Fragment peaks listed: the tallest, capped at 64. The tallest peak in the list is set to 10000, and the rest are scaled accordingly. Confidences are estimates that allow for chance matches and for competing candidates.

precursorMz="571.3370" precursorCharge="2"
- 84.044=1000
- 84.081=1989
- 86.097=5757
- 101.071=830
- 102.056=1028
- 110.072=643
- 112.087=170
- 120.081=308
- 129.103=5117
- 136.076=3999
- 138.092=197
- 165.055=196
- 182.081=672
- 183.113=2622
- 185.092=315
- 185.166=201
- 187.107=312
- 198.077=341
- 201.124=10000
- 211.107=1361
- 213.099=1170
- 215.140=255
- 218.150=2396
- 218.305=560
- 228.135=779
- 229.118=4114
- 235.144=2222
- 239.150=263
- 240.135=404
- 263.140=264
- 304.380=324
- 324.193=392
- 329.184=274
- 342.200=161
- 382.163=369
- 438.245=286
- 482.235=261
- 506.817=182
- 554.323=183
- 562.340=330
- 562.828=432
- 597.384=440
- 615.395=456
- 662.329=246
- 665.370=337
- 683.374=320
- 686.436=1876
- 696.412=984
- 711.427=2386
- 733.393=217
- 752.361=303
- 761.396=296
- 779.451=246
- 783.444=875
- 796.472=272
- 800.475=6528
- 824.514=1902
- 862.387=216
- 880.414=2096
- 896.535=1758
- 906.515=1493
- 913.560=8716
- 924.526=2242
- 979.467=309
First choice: EVLNARIQKA
Certainty: high, 99%
Chemical formula: C49H88N16O15; Calculated mass: 1140.6615 Da; Precursor mass error: -1.8 ppm; Explained intensity: 64%; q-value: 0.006; Taxon: Homo sapiens; Order not shown by the fragments: R6-I7, K9-A10
Explained peaks:
- 84.044=1000 "E-H2O immonium"
- 84.081=1989 "K-NH3 immonium"
- 86.097=5757 "L/I immonium"
- 101.071=830 "Q immonium"
- 102.056=1028 "a1"
- 110.072=643 "n/a"
- 112.087=170 "R-NH3 immonium"
- 120.081=308 "n/a"
- 129.103=5117 "n/a"
- 136.076=3999 "n/a"
- 138.092=197 "n/a"
- 165.055=196 "n/a"
- 182.081=672 "n/a"
- 183.113=2622 "n/a"
- 185.092=315 "n/a"
- 185.166=201 "n/a"
- 187.107=312 "n/a"
- 198.077=341 "n/a"
- 201.124=10000 "a2"
- 211.107=1361 "b2-H2O"
- 213.099=1170 "n/a"
- 215.140=255 "n/a"
- 218.150=2396 "y2"
- 218.305=560 "n/a"
- 228.135=779 "int LN"
- 229.118=4114 "b2"
- 235.144=2222 "n/a"
- 239.150=263 "n/a"
- 240.135=404 "n/a"
- 263.140=264 "n/a"
- 304.380=324 "n/a"
- 324.193=392 "b3-H2O"
- 329.184=274 "y3-NH3"
- 342.200=161 "b3"
- 382.163=369 "n/a"
- 438.245=286 "n/a"
- 482.235=261 "n/a"
- 506.817=182 "y9^2"
- 554.323=183 "n/a"
- 562.340=330 "p-H2O^2"
- 562.828=432 "p-NH3^2"
- 597.384=440 "n/a"
- 615.395=456 "y5"
- 662.329=246 "n/a"
- 665.370=337 "b6-H2O"
- 683.374=320 "n/a"
- 686.436=1876 "y6"
- 696.412=984 "n/a"
- 711.427=2386 "n/a"
- 733.393=217 "n/a"
- 752.361=303 "n/a"
- 761.396=296 "n/a"
- 779.451=246 "n/a"
- 783.444=875 "y7-NH3"
- 796.472=272 "b7"
- 800.475=6528 "y7"
- 824.514=1902 "n/a"
- 862.387=216 "n/a"
- 880.414=2096 "n/a"
- 896.535=1758 "y8-NH3"
- 906.515=1493 "b8-H2O"
- 913.560=8716 "y8"
- 924.526=2242 "b8"
- 979.467=309 "n/a"

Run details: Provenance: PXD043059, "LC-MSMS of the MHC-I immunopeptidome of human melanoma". The sample was obtained from Homo sapiens. Experimental condition: extract: MHC class I immunoprecipitated peptides. Measurement was carried out with no protease digestion. The mass spectrometer used for acquisition was orbitrap.